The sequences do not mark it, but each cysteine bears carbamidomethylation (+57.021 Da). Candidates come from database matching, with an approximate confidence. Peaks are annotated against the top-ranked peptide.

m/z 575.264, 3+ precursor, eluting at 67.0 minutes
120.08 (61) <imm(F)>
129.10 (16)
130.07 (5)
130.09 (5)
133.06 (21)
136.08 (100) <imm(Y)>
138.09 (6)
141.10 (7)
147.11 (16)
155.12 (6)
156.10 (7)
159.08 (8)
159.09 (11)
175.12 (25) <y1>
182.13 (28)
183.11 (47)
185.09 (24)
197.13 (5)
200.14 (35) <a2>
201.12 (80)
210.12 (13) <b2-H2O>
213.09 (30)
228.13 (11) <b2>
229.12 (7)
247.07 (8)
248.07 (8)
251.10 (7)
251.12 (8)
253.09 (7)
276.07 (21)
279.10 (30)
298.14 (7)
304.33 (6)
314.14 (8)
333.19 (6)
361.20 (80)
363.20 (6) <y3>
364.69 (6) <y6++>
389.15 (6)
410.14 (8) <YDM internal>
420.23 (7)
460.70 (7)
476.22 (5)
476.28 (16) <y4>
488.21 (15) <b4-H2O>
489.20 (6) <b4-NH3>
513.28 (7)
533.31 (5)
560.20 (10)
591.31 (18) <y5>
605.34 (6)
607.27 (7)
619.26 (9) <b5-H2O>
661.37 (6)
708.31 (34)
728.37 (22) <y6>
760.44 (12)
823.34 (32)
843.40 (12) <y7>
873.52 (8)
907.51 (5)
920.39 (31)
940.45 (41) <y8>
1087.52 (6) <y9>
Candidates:
1. QVYDMFPDHDLTSR (0.99)
Modifications: none; Theoretical neutral mass: 1722.7672 Da; Matched intensity: 37%; Observed mass: 1722.770 Da

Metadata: Digestion was done with trypsin. Run on Q Exactive.